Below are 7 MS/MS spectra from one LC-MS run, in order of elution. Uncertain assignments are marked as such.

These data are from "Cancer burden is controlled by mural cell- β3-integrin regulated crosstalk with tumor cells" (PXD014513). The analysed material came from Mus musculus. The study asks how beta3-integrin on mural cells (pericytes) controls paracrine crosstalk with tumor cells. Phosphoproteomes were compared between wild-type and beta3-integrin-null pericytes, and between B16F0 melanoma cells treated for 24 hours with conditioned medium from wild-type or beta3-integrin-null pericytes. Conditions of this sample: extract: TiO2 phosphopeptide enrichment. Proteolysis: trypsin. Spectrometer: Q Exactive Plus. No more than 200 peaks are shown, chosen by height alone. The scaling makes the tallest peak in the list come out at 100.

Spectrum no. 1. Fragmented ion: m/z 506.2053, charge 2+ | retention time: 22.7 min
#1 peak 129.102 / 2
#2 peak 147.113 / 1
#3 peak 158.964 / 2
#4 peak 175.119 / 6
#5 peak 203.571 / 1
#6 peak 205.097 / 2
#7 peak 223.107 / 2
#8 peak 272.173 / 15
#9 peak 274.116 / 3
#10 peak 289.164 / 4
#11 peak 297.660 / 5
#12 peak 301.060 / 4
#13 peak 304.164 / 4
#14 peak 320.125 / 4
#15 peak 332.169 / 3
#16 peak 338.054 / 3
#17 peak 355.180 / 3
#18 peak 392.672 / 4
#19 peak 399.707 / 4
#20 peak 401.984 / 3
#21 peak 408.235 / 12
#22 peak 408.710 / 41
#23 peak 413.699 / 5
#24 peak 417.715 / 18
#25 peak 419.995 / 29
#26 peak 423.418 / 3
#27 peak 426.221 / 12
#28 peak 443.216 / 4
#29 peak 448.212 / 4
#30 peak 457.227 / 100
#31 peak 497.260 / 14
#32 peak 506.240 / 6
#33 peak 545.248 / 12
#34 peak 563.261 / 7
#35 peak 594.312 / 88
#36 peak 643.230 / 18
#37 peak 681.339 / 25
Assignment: S(ph)YSPAHNR
Reliability: 65%
Other possibilities: SYS(ph)PAHNR (prob. 30%)
Matched peaks (first sequence):
* 175.119 = y1
* 289.164 = y2
* 426.221 = y3
* 497.260 = y4
* 594.312 = y5
* 297.660 = y5 2+
* 681.339 = y6
* 332.169 = y6-H2O 2+
* 413.699 = y7-H2O 2+
* 320.125 = b3-H3PO4

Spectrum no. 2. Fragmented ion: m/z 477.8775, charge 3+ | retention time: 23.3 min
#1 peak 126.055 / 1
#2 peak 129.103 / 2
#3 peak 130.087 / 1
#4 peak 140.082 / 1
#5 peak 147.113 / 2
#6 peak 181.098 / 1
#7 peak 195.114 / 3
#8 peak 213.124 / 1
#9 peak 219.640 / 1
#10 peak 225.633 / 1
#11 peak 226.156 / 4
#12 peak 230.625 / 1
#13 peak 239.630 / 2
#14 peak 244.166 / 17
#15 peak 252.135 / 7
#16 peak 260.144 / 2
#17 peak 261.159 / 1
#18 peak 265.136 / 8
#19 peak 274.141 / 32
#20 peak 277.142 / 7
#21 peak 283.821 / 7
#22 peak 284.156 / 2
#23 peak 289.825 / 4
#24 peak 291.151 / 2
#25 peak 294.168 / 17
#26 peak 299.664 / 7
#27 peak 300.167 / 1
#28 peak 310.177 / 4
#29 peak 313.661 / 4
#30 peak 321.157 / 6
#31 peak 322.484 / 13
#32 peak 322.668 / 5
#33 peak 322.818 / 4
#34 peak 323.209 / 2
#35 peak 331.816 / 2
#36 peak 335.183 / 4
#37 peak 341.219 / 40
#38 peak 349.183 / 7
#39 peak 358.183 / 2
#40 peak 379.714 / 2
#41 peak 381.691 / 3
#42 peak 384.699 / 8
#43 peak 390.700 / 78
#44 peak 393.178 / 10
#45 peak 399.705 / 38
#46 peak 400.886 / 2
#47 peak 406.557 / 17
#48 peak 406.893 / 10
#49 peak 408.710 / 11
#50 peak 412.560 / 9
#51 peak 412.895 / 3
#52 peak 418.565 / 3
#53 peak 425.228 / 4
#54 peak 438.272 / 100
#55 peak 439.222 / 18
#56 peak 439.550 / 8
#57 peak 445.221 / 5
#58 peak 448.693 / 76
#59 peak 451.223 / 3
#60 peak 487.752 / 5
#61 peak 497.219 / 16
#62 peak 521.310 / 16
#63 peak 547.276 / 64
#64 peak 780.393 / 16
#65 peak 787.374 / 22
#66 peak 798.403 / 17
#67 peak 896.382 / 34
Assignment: HRPSS(ph)PAT(ph)PPPK
Reliability: 95%
Other possibilities: HRPS(ph)SPAT(ph)PPPK (prob. 5%)
Modified residues: phosphorylation on S5 and phosphorylation on T8 | Explained intensity: 57% | Residues the ladder does not order: H1-R2, P3-S4, P6-T8
Matched peaks (first sequence):
* 147.113 = y1
* 244.166 = y2
* 341.219 = y3
* 438.272 = y4
* 219.640 = y4 2+
* 787.374 = y7
* 294.168 = b2
* 239.630 = b4 2+
* 129.103 = y1-H2O
* 130.087 = y1-NH3
* 226.156 = y2-H2O
* 323.209 = y3-H2O
* 521.310 = y5-H3PO4
* 261.159 = y5-H3PO4 2+
* 277.142 = b2-NH3
* 230.625 = b4-H2O 2+
* 547.276 = b5-H3PO4
* 274.141 = b5-H3PO4 2+
* 322.668 = b6-H3PO4 2+
* 358.183 = b7-H3PO4 2+
* 896.382 = b8-H3PO4
* 448.693 = b8-H3PO4 2+
* 497.219 = b9-H3PO4 2+
* 445.221 = p-H3PO4 3+
* 195.114 = int. PP

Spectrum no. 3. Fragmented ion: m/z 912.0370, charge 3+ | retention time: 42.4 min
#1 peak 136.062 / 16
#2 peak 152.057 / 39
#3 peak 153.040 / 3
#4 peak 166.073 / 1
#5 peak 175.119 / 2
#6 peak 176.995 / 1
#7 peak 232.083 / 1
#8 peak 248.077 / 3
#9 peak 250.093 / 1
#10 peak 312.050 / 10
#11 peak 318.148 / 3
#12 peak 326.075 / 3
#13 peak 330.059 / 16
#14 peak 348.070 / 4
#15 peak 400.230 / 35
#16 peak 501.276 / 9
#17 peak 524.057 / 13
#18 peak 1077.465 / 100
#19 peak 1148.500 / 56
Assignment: SGT(ph)PPRPGS(ph)VTNM(ox)QADEC(cam)TATPQR
Reliability: 40%
Other possibilities: SGT(ph)PPRPGSVT(ph)NM(ox)QADEC(cam)TATPQR (prob. 20%); S(ph)GTPPRPGS(ph)VTNM(ox)QADEC(cam)TATPQR (prob. 15%); S(ph)GTPPRPGSVT(ph)NM(ox)QADEC(cam)TATPQR (prob. 10%)
Matched peaks (first sequence):
* 175.119 = y1
* 400.230 = y3
* 501.276 = y4
* 1077.465 = y9
* 1148.500 = y10
* 326.075 = b3

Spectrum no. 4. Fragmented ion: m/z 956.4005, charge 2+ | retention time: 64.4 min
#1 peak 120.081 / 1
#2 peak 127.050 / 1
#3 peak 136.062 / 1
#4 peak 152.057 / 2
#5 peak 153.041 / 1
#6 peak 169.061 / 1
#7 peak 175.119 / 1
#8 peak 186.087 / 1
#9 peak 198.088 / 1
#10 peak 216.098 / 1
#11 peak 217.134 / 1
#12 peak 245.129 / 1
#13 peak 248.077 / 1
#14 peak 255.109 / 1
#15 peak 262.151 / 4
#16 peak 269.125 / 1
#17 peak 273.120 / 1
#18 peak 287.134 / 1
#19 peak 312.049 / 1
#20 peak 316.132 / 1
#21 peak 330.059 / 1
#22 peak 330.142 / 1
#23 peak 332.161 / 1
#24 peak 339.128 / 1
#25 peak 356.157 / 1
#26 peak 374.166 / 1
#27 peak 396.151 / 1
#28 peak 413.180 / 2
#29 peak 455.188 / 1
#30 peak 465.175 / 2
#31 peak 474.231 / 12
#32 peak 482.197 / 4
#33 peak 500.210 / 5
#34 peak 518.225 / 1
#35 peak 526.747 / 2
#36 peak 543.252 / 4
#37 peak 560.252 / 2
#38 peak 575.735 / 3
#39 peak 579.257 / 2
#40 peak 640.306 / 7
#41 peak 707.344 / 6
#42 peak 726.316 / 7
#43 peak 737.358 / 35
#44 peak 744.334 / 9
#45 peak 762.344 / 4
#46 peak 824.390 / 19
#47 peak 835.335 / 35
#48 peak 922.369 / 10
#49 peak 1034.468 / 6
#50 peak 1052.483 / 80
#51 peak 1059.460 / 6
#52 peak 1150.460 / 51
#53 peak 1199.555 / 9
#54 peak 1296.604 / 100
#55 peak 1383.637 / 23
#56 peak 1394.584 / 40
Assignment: GSQGTSPFPMSPPS(ph)PDSR
Reliability: 99%
Modified residues: phosphorylation on S14 | Explained intensity: 94% | Residues the ladder does not order: G1-Q3, T5-S6, P7-F8, P9-M10, P12-S14, P15-D16
Matched peaks:
* 175.119 = y1
* 262.151 = y2
* 474.231 = y4
* 835.335 = y7
* 922.369 = y8
* 1150.460 = y10
* 575.735 = y10 2+
* 1394.584 = y12
* 273.120 = b3
* 330.142 = b4
* 518.225 = b6
* 762.344 = b8
* 543.252 = y5-H3PO4
* 640.306 = y6-H3PO4
* 737.358 = y7-H3PO4
* 824.390 = y8-H3PO4
* 1052.483 = y10-H3PO4
* 526.747 = y10-H3PO4 2+
* 1199.555 = y11-H3PO4
* 1296.604 = y12-H3PO4
* 1383.637 = y13-H3PO4
* 127.050 = b2-H2O
* 255.109 = b3-H2O
* 413.180 = b5-H2O
* 500.210 = b6-H2O
* 744.334 = b8-H2O
* 1059.460 = b11-H2O
* 186.087 = int. QG
* 198.088 = int. SQ-H2O
* 216.098 = int. SQ
* 217.134 = int. PF-CO
* 245.129 = int. PF
* 269.125 = int. QGT-H2O
* 287.134 = int. QGT
* 316.132 = int. PMS
* 332.161 = int. SPF
* 374.166 = int. SQGT
* 560.252 = int. PFPMS
* 120.081 = imm. F

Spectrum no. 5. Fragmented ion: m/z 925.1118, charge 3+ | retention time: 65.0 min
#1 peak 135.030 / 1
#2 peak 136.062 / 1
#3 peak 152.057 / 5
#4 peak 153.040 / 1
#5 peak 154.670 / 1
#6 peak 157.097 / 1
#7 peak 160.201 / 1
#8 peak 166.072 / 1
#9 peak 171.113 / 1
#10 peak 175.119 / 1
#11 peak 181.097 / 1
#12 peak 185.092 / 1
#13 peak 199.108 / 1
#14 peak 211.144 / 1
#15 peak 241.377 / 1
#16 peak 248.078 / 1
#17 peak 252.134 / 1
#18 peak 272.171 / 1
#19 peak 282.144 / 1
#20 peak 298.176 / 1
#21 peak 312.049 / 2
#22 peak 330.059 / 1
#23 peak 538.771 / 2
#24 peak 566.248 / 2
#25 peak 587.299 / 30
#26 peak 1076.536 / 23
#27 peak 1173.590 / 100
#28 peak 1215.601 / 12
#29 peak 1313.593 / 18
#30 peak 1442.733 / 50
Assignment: S(ph)PLLSASHSGNVTPTAPPYLQESSPR
Reliability: 35%
Other possibilities: SPLLS(ph)ASHSGNVTPTAPPYLQESSPR (prob. 10%); SPLLSAS(ph)HSGNVTPTAPPYLQESSPR (prob. 5%); SPLLSASHS(ph)GNVTPTAPPYLQESSPR (prob. 5%)
Matched peaks (first sequence):
* 175.119 = y1
* 272.171 = y2
* 1076.536 = y9
* 538.771 = y9 2+
* 1173.590 = y10
* 587.299 = y10 2+
* 1442.733 = y13
* 566.248 = b11 2+
* 1313.593 = b13-H2O
* 157.097 = int. SP-CO
* 171.113 = int. TP-CO
* 181.097 = int. TP-H2O
* 185.092 = int. SP
* 199.108 = int. TP
* 211.144 = int. PL
* 298.176 = int. VTP

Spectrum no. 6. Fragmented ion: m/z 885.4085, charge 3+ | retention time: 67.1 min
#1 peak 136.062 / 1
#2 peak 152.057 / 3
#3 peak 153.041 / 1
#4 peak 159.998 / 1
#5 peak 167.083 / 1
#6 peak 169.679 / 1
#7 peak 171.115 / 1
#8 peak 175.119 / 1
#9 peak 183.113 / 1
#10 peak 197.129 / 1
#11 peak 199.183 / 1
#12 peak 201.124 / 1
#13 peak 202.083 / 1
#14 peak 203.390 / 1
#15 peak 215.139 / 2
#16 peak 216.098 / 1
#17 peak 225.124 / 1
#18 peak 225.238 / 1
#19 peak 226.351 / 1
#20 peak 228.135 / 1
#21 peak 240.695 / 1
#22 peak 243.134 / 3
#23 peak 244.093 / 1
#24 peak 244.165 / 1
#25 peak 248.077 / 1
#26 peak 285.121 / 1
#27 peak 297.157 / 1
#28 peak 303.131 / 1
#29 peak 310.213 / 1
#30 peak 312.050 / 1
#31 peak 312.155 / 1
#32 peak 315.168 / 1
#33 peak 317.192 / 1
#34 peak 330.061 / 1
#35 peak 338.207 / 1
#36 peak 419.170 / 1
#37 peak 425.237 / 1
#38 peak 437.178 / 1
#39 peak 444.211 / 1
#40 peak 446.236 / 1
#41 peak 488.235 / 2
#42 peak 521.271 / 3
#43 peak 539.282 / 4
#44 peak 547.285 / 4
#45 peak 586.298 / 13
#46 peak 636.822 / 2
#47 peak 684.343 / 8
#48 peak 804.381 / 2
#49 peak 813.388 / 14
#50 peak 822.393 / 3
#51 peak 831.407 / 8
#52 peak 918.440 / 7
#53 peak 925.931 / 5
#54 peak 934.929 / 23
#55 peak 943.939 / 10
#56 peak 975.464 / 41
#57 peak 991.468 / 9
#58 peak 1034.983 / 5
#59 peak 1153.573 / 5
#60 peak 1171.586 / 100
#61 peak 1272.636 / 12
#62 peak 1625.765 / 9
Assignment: ELLNSLGGES(ph)SGGTTPVGSFHTEAAR
Reliability: 45%
Other possibilities: ELLNSLGGESS(ph)GGTTPVGSFHTEAAR (prob. 40%)
Matched peaks (first sequence):
* 175.119 = y1
* 317.192 = y3
* 446.236 = y4
* 547.285 = y5
* 684.343 = y6
* 831.407 = y7
* 918.440 = y8
* 975.464 = y9
* 488.235 = y9 2+
* 1171.586 = y11
* 586.298 = y11 2+
* 1272.636 = y12
* 636.822 = y12 2+
* 243.134 = b2
* 1153.573 = y11-H2O
* 822.393 = y17-H3PO4 2+
* 943.939 = y20-H3PO4 2+
* 225.124 = b2-H2O
* 338.207 = b3-H2O
* 539.282 = b5-H2O
* 215.139 = a2
* 183.113 = int. SL-H2O
* 197.129 = int. PV
* 201.124 = int. SL
* 202.083 = int. NS
* 216.098 = int. GGT
* 228.135 = int. LN
* 244.093 = int. GGE
* 297.157 = int. LNS-H2O
* 303.131 = int. SGGT
* 315.168 = int. LNS

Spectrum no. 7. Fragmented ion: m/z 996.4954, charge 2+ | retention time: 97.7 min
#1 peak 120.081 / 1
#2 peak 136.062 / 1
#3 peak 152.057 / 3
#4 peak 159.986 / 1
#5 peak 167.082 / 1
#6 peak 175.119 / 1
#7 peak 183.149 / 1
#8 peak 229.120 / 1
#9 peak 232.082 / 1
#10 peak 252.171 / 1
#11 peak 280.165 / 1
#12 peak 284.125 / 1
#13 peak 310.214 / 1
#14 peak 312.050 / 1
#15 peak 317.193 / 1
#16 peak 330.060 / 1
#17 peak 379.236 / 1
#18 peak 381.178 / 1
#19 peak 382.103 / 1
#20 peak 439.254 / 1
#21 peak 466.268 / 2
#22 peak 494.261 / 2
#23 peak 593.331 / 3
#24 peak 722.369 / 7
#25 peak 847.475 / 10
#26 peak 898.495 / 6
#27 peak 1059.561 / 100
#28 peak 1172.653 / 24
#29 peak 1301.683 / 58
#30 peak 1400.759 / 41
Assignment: DVS(ph)PIVEIPDAAFIQAAR
Reliability: 90%
Modified residues: phosphorylation on S3 | Explained intensity: 94% | Residues the ladder does not order: D1-S3, P4-I5, P9-D10, A11-Q15
Matched peaks:
* 175.119 = y1
* 317.193 = y3
* 847.475 = y8
* 1059.561 = y10
* 1172.653 = y11
* 1301.683 = y12
* 1400.759 = y13
* 382.103 = b3
* 284.125 = b3-H3PO4
* 381.178 = b4-H3PO4
* 494.261 = b5-H3PO4
* 593.331 = b6-H3PO4
* 722.369 = b7-H3PO4
* 229.120 = int. VE
* 310.214 = int. PIV
* 439.254 = int. PIVE
* 120.081 = imm. F